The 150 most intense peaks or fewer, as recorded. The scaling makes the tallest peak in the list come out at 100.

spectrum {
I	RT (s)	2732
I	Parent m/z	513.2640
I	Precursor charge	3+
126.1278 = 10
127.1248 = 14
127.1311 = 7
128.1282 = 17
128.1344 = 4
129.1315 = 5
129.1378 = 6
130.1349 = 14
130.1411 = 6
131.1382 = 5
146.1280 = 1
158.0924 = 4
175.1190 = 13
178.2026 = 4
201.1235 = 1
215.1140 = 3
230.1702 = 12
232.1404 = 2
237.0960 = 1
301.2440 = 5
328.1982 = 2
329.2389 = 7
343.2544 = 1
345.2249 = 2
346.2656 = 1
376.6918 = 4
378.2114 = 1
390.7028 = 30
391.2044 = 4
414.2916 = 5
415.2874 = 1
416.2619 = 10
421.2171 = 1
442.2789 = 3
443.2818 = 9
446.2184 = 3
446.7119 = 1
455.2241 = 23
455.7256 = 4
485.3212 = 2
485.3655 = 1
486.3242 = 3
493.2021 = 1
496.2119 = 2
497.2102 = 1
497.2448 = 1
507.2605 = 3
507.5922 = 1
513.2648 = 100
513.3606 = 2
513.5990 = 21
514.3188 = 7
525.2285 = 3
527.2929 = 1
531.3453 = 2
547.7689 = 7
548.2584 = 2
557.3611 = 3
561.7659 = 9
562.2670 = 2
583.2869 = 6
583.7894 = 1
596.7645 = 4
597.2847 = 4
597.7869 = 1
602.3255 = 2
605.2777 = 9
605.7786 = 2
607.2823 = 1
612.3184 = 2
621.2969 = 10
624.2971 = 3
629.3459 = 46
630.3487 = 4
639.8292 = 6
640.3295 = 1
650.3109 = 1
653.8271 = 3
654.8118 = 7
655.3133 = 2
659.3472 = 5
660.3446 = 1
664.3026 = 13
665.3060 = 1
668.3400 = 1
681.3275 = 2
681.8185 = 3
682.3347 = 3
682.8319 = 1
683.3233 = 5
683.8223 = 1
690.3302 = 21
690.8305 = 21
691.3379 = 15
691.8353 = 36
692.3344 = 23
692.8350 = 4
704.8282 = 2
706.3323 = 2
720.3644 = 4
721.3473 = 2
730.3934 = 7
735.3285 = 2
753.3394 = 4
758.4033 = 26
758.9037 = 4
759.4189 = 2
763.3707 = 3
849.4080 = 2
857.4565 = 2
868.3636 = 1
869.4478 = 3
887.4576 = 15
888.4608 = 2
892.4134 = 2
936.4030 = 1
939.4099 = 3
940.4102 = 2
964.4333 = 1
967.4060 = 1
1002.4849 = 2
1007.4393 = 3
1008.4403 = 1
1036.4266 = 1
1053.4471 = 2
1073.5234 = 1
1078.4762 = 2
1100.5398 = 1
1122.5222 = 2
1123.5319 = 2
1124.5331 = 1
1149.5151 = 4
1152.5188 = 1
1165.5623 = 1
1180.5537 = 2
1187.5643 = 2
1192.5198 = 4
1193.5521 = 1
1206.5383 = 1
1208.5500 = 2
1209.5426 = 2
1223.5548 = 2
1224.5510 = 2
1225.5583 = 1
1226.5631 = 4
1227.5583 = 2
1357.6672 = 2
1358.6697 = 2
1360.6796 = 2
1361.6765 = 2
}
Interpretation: (tmt)-VNADEVGGEALGR with a sodium ion in place of a proton (+21.982 Da) (unlocalised)
Assignment confidence: very likely, 90%
Runners-up: none close
Ion assignments: 126.1278 [reporter], 127.1248 [reporter], 127.1311 [reporter], 128.1282 [reporter], 128.1344 [reporter], 129.1315 [reporter], 129.1378 [reporter], 130.1349 [reporter], 130.1411 [reporter], 131.1382 [reporter], 158.0924 [y1-NH3], 175.1190 [y1], 215.1140 [y2-NH3], 230.1702 [intact tag], 232.1404 [y2], 301.2440 [a1], 328.1982 [y3-NH3], 329.2389 [b1], 345.2249 [y3], 390.7028 [y8++], 391.2044 [y8++ isotope], 415.2874 [a2], 416.2619 [y4], 443.2818 [b2], 446.2184 [y9-H2O++], 446.7119 [y9-NH3++], 455.2241 [y9++], 455.7256 [y9++ isotope], 486.3242 [a3], 507.2605 [prec-H2O+++], 507.5922 [prec-H2O+++ isotope], 513.2648 [prec+++], 513.5990 [prec+++ isotope], 548.2584 [y11++], 596.7645 [y12-NH3++], 605.2777 [y12++], 605.7786 [y12++ isotope], 607.2823 [y6-NH3], 612.3184 [b4-NH3], 629.3459 [b4], 630.3487 [b4 isotope], 664.3026 [y7-NH3], 665.3060 [y7-NH3 isotope], 681.3275 [y7], 763.3707 [y8-NH3], 857.4565 [b6], 892.4134 [y9-NH3], 1007.4393 [y10-NH3], 1008.4403 [y10-NH3 isotope], 1078.4762 [y11-NH3], 1122.5222 [b9], 1123.5319 [b9 isotope], 1124.5331 [b9 2nd isotope], 1165.5623 [a10], 1192.5198 [y12-NH3], 1193.5521 [b10], 1209.5426 [y12]

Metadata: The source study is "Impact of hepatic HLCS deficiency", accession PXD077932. The specimen is from Mus musculus. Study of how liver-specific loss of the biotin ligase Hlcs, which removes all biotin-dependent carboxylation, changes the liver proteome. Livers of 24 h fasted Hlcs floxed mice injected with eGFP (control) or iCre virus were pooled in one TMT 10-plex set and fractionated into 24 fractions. Cleaved with trypsin. The peptide ions were fragmented by HCD; the mass spectrometer was Orbitrap Fusion Lumos.